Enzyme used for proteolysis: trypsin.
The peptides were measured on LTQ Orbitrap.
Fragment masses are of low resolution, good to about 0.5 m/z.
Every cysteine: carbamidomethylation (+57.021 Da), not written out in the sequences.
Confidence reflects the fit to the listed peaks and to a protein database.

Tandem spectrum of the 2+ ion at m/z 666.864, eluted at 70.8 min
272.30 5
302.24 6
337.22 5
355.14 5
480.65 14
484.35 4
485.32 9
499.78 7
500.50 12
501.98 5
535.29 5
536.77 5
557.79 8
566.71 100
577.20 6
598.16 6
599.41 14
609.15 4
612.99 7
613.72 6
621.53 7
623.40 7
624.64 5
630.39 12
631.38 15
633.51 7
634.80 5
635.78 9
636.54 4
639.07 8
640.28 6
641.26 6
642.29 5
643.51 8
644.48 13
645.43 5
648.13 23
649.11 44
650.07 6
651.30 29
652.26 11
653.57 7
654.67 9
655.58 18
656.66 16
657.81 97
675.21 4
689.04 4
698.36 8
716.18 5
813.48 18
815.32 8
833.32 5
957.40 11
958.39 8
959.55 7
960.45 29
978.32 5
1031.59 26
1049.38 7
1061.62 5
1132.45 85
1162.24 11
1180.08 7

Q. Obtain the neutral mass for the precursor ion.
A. The neutral mass is 1331.713 Da, from (m/z − 1.00728) × 2.

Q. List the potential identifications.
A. TVTAM(ox)DVVYALK(+6) - confident, 99%

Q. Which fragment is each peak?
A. y(3) = 337.22 | y(4) = 500.50 | y(5) = 599.41 | y(6) = 698.36 | y(7) = 813.48 | y(8) = 960.45 | y(8)++ = 480.65 | y(9) = 1031.59 | y(10) = 1132.45 | y(10)++ = 566.71 | b(3) = 302.24 | b(8) = 833.32 | b(4)-H2O = 355.14 | b(7)-H2O = 716.18 | b(8)-H2O = 815.32 | b(9)-H2O = 978.32 | b(10)-H2O = 1049.38 | p-H2O++ = 657.81

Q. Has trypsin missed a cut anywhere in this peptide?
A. None.

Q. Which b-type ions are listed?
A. b3 and b8.

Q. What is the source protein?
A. Histone H4 (H4c1, P62806), residues 81 to 92; the same sequence is also encoded elsewhere (other genes: 1).

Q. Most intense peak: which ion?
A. Ion y(10)++ is the peak at m/z 566.71: the last 10 residues (TAMDVVYALK), charge 2+.